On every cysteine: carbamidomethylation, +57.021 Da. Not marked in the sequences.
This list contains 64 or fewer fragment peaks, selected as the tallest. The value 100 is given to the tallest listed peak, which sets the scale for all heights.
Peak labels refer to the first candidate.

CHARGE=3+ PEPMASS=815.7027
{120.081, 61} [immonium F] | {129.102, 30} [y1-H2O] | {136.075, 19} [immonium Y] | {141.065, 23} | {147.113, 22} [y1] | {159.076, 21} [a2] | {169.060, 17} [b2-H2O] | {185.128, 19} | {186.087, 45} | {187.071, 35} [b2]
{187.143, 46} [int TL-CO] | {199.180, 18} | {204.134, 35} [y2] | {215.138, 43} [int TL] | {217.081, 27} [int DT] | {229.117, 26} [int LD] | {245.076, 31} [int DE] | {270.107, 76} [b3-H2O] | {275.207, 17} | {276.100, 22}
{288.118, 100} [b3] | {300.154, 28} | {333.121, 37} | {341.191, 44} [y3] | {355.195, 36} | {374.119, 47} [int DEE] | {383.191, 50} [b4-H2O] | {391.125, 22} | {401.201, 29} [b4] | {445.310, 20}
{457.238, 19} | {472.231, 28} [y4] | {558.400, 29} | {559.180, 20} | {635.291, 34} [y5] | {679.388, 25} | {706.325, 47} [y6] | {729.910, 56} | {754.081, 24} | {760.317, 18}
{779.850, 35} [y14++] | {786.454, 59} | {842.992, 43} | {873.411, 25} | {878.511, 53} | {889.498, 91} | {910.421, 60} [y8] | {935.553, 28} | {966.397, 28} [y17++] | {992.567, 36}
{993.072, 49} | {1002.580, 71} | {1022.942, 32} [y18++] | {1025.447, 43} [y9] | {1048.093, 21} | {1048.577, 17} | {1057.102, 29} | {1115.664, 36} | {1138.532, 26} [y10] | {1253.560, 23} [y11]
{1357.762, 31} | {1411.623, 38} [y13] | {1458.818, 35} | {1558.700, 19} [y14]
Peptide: ADTLLDEEFGTDLDGFAYMHGK (0.99)
Modified residues: none
Chemical formula: C108H157N25O38S
Bond coverage: 16 of 21
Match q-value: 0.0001
Precursor neutral mass: 2444.086 Da

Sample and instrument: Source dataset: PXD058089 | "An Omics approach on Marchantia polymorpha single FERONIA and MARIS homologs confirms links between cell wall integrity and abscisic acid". Taxon: Marchantia polymorpha. Sample conditions: run type: fraction series; material: thallus with rhizoids; pooled conditions: Tak-1, Tak-2, Mpfer-1, Mpmri-1; extract: strong cation exchange fractionation; fraction: SCX fraction 7. Digestion: trypsin. MS2 spectra: HCD, acquired on Q Exactive Plus.